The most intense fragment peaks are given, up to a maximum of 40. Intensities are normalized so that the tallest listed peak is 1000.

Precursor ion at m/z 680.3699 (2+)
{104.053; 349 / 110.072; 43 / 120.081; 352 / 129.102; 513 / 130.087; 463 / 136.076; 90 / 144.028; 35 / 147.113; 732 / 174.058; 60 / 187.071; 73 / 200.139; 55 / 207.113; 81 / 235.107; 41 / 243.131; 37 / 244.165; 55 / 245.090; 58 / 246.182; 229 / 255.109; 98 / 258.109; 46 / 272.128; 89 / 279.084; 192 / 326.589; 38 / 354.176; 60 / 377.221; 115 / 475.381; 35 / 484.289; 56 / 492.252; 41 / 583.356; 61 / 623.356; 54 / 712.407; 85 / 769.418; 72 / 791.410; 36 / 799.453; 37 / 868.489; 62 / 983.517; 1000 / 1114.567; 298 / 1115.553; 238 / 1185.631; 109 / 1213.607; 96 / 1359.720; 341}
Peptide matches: {"DRVLVEGVN(deam)MVK": 0.99}
Chemical formula: C58H102N16O19S
Calculated mass: 1358.7228 Da
Mass error: +1.8 ppm
Explained intensity: 66%
Source protein: Large ribosomal subunit protein uL24 (rplX, P0CI78)
Protein positions: 31-42
Measured neutral mass: 1358.725 Da
Order not shown by the fragments: D1-L4
Annotation: 104.05 M immonium | 129.10 y1-18 | 130.09 y1-17 | 147.11 y1 | 187.07 int EG | 246.18 y2 | 255.11 b2-17 | 354.18 b3-17 | 377.22 y3 | 484.29 b4 | 492.25 y4 | 583.36 b5 | 712.41 b6 | 769.42 b7 | 868.49 b8 | 983.52 b9 | 1114.57 b10

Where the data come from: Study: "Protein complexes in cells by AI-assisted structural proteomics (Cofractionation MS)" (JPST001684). The material is from Bacillus subtilis subsp. subtilis str. 168. Sample details: strain: 168. Digested with trypsin. The mass spectrometer was Q Exactive.